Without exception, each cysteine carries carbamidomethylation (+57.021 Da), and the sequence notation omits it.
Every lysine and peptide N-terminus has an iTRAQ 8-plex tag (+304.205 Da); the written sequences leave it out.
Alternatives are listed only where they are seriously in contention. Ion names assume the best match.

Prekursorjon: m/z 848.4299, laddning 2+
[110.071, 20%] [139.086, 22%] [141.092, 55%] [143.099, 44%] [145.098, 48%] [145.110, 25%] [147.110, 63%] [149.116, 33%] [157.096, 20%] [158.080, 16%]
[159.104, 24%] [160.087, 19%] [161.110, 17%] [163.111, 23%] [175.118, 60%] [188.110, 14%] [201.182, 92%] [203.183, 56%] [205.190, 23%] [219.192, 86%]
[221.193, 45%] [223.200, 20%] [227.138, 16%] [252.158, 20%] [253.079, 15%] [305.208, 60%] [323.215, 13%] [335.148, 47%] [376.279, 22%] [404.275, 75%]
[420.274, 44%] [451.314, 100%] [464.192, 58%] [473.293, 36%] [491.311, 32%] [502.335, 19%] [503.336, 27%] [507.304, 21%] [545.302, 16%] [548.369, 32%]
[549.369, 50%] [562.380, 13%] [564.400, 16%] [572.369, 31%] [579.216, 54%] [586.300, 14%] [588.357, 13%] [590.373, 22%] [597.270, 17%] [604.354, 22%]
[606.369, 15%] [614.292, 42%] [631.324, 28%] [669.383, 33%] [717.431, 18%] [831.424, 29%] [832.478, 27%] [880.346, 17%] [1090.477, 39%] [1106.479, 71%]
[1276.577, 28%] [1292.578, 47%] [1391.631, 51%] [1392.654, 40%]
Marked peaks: 175.118: y(1)+ | 335.148: y(2)+ | 376.279: a(1)+ | 404.275: b(1)+ | 464.192: y(3)+ | 491.311: b(2)+ | 562.380: a(3)+ | 572.369: b(3)-H2O+ | 579.216: y(4)+ | 590.373: b(3)+ | 880.346: y(7)+ | 1106.479: y(9)+ | 1292.578: y(11)+
Peptide call: VSVP[Oxidation]IVSDDECR
Confidence: 70%
Neutral mass: 1694.845 Da

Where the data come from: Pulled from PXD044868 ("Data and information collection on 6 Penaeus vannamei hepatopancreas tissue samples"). The sample analysed here came from Penaeus vannamei. Recorded for this sample: material: hepatopancreas; treatment: white spot syndrome virus infection; time: 12 h post infection. Cleaved with trypsin. Mass spectrometer used: Q Exactive HF.